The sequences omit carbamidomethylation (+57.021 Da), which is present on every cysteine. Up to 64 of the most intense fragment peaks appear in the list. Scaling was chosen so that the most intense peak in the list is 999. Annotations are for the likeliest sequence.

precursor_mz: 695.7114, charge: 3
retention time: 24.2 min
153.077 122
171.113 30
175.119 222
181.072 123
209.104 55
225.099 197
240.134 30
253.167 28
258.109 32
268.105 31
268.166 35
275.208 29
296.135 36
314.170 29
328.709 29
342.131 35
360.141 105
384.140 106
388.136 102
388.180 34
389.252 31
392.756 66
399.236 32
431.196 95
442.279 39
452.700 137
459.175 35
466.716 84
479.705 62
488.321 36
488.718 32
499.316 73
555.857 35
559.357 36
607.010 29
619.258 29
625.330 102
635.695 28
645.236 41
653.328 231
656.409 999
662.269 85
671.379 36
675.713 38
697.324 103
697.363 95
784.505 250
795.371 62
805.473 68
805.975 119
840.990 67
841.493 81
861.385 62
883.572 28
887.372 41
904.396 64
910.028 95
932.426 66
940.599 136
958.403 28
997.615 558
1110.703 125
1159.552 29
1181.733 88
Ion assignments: 175.119 -> y1; 389.252 -> y3; 488.321 -> y4; 559.357 -> y5; 656.409 -> y6; 328.709 -> y6++; 784.505 -> y7; 392.756 -> y7++; 883.572 -> y8; 940.599 -> y9; 997.615 -> y10; 499.316 -> y10++; 1110.703 -> y11; 555.857 -> y11++; 1181.733 -> y12; 805.473 -> y16++; 840.990 -> y17++; 635.695 -> y19+++; 181.072 -> b1; 268.105 -> b2; 662.269 -> b6; 388.180 -> b7++; 904.396 -> b8; 452.700 -> b8++; 258.109 -> b5-H2O++; 153.077 -> a1; 171.113 -> int LG; 209.104 -> int HA; 225.099 -> int SH; 268.166 -> int PAV; 296.135 -> int SHA; 314.170 -> int LEA; 805.975 -> y16++ M+1; 841.493 -> y17++ M+1
Match: [+43.0058]-HSHAGELEALGGVKPAVLTR (0.99)
Molecular formula: C90H149N29O28; Calculated monoisotopic mass: 2084.1127 Da; Species: Homo sapiens; Neutral mass: 2084.112 Da

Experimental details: Material from Homo sapiens was analysed. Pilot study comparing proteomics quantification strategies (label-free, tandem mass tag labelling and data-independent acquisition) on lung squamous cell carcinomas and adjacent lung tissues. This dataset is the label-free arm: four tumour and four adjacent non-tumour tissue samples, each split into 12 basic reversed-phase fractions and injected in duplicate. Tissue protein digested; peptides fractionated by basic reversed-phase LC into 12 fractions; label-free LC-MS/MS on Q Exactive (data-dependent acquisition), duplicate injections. Recorded for this sample: material: lung tissue; clinical group: lung squamous cell carcinoma tumor; method: label-free LC-MS/MS, Q Exactive, basic reversed-phase fractionation; fraction: bRPLC fraction 10. Digestion: trypsin. Which fragmentation method? HCD.